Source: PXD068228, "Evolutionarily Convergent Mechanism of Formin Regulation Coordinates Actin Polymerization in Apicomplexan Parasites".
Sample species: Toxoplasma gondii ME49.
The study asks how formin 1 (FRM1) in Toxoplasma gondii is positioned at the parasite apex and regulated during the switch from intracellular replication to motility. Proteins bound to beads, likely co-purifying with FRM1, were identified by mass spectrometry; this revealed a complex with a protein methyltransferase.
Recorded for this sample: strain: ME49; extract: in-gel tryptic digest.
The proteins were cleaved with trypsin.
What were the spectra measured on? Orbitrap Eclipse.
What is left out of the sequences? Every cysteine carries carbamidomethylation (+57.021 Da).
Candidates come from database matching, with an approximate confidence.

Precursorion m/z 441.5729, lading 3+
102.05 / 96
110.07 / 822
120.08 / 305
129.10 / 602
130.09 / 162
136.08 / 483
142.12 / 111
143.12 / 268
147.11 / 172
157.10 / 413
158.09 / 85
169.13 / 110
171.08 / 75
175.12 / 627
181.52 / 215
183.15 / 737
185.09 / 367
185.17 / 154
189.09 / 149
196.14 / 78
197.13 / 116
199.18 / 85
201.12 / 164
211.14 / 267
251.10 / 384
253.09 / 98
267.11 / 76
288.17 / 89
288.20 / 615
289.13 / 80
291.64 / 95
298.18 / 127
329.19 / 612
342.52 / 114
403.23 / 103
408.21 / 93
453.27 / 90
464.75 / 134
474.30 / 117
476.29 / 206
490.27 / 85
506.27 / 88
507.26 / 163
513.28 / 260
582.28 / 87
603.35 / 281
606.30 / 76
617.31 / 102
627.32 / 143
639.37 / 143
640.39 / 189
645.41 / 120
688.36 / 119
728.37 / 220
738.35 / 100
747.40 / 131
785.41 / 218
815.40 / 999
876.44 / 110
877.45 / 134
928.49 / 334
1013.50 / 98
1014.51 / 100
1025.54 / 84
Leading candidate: SPLPLSTSHDLR
Est. probability: 0.99
PTMs: none | Chemical formula: C57H95N17O19 | Error: -1.6 ppm | Share of listed intensity explained: 39% | Bond coverage: 9 of 11 | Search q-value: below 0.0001 | Species: Toxoplasma gondii | Stretches of unproven order: S1-P2, S8-H9
Peak identities: 815.40 y7 | 110.07 H immonium | 175.12 y1 | 288.20 y2 | 157.10 a2 | 185.09 b2 | 928.49 y8 | 513.28 y9++ | 728.37 y6 | 627.32 y5 | 464.75 y8++ | 298.18 b3 | 342.52 y9+++ | 403.23 y3 | 408.21 y7++ | 158.09 y1-NH3 | 1025.54 y9